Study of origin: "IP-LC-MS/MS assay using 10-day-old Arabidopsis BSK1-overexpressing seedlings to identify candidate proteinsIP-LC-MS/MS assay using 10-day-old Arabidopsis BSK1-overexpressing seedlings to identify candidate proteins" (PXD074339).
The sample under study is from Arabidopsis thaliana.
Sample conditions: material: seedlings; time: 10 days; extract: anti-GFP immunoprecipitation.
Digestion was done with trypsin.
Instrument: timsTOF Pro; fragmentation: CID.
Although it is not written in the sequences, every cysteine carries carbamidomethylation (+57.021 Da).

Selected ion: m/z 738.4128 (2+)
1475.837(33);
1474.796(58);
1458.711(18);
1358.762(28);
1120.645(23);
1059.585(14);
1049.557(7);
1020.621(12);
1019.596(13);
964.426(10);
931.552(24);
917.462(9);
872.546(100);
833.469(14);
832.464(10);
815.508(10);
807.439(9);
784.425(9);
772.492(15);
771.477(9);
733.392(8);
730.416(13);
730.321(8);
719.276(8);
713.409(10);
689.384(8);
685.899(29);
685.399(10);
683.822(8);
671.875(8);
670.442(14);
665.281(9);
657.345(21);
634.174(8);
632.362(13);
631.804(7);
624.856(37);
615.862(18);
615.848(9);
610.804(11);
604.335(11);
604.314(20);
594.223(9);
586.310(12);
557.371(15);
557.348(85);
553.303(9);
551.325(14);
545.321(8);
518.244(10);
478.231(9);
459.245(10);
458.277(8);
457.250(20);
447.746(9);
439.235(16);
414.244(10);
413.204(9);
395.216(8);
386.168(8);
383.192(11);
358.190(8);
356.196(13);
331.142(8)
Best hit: VQQTFTTIPATLR, 99%
Chemical formula: C66H110N18O20 | Monoisotopic mass: 1474.8144 Da | Matched intensity: 29% | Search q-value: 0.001 | Stretches of unproven order: V1-Q2, T7-I8, P9-R13
Explained peaks:
ion	m/z
b3	356.196
b4-H2O	439.235
internal QTFT	478.231
y5	557.348
b5	604.314
y11-H2O++	615.848
y11++	624.856
y7	771.477
y9	1019.596
y10	1120.645
y12-H2O	1358.762
precursor	1475.837